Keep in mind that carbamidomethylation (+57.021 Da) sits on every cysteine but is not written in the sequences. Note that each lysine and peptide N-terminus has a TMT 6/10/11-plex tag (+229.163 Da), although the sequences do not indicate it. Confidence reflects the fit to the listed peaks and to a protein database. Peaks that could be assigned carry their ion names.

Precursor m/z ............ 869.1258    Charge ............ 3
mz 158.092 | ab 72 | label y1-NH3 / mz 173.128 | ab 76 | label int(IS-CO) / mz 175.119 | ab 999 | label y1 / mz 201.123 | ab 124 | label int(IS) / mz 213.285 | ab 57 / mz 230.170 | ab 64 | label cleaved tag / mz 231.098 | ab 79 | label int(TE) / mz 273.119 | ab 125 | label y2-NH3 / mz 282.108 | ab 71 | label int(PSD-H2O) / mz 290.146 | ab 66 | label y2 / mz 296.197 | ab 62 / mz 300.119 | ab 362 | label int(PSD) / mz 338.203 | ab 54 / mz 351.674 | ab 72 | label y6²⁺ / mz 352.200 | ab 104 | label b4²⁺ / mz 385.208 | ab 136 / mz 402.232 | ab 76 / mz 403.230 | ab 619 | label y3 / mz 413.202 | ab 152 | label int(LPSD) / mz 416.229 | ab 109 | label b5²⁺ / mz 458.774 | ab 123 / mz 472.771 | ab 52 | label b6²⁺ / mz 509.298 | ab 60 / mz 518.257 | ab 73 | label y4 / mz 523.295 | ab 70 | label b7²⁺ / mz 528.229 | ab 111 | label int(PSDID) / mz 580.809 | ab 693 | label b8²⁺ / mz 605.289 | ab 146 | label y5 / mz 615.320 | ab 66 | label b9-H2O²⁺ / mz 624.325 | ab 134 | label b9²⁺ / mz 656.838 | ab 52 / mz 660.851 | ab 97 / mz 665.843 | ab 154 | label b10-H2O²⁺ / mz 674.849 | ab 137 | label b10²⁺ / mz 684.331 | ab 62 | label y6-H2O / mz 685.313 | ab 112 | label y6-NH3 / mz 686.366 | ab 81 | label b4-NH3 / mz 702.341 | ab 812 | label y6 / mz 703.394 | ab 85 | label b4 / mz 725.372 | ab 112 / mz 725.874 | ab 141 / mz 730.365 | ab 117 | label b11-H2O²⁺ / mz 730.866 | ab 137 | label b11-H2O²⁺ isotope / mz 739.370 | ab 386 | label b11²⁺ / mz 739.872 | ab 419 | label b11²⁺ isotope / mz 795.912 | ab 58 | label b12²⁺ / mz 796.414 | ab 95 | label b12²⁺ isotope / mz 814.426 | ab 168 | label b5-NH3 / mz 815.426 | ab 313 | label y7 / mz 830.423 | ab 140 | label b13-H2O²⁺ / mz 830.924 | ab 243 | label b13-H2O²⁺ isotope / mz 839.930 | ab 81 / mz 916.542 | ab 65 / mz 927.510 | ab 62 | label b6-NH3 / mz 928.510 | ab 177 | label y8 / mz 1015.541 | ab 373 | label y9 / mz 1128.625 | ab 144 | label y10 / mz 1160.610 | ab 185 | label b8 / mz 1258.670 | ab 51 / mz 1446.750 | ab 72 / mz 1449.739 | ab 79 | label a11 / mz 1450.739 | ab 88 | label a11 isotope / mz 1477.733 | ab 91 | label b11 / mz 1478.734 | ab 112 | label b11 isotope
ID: SRTEQLTDSTEISLLPSDIDR, probability 0.99
Modifications: only the fixed ones
Formula: C106[13C]4H186N29[15N]O42
Theoretical neutral mass: 2604.3445 Da
Mass error: +4.2 ppm
Backbone bonds with an ion: 17 of 20
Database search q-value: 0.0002
Protein: Glycerol-3-phosphate dehydrogenase, mitochondrial (Gpd2, Q64521)
Protein positions: 607-627
Protein's organism: Mus musculus

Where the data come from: Sample: Mus musculus. Recorded for this sample: run type: fraction series; material: hippocampus; time: 12 months of age; extract: RIPA-insoluble fraction (8 M urea, 2% SDS); tmt mix: wild type and N40K transgenic; fraction: 28. The peptides result from digestion with trypsin. Fragment spectra were generated by HCD and measured on Q Exactive HF.